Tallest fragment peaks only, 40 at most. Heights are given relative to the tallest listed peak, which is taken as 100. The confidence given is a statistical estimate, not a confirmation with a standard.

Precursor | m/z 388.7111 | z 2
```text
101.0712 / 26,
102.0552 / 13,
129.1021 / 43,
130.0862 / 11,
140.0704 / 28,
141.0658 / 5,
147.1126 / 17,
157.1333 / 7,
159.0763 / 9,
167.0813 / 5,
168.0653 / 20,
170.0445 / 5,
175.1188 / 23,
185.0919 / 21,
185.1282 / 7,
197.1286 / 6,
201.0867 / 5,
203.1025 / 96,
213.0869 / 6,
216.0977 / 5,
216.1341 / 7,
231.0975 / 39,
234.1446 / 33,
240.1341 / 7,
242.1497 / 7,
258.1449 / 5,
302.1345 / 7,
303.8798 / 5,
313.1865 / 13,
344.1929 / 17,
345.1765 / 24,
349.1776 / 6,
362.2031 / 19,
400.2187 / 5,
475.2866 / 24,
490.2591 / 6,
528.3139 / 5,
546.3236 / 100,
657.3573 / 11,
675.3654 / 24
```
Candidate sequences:
- [+42.0106]-STAQSLK [low]
- VSDIQSK [very low]
Precursor neutral mass: 775.408 Da
Assignments for the leading candidate: 147.1126 y1, 475.2866 y4, 546.3236 y5, 231.0975 b2, 302.1345 b3, 129.1021 y1-H2O, 130.0862 y1-NH3, 528.3139 y5-H2O, 213.0869 b2-H2O, 102.0552 a1, 203.1025 a2, 216.0977 QS internal, 400.2187 AQSL internal, 101.0712 imm Q

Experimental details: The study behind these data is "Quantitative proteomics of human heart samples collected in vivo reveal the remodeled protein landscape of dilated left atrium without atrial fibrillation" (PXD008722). Organism(s): Homo sapiens. Recorded for this sample: material: right atrium biopsy; clinical group: mitral valve regurgitation; fraction: 5. Protein digestion was performed with trypsin. The instrument in this experiment was Q Exactive; ions were fragmented by HCD.